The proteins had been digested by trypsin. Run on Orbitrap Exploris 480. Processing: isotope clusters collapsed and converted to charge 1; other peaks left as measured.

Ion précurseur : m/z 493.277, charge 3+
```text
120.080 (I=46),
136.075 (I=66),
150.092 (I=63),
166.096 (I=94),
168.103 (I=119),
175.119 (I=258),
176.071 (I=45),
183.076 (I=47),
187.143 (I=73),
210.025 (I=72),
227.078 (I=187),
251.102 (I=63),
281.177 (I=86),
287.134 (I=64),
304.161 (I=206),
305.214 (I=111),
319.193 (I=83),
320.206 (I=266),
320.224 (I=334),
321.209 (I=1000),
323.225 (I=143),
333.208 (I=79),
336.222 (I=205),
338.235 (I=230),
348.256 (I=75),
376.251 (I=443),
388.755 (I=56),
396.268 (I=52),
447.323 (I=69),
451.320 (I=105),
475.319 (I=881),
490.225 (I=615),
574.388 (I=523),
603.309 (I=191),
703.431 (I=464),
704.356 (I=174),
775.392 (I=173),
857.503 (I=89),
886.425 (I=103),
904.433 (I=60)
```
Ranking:
1. [+304.2071]-AVVEATLGEER, 99%
PTMs: a TMTpro tag on the N-terminus; Monoisotopic mass: 1476.8109 Da; Explained intensity: 56%; Cleavages seen: 9 of 10; Measured neutral mass: 1476.809 Da; Order taken from the database: G8-E9
Peak annotations: 475.319 (b2) | 490.225 (y4) | 574.388 (b3) | 703.431 (b4) | 376.251 (b1) | 175.119 (y1) | 304.161 (y2) | 603.309 (y5) | 704.356 (y6) | 775.392 (y7) | 305.214 (whole tag) | 886.425 (y8-18) | 857.503 (b6-18) | 348.256 (a1) | 447.323 (a2) | 287.134 (y2-17) | 904.433 (y8)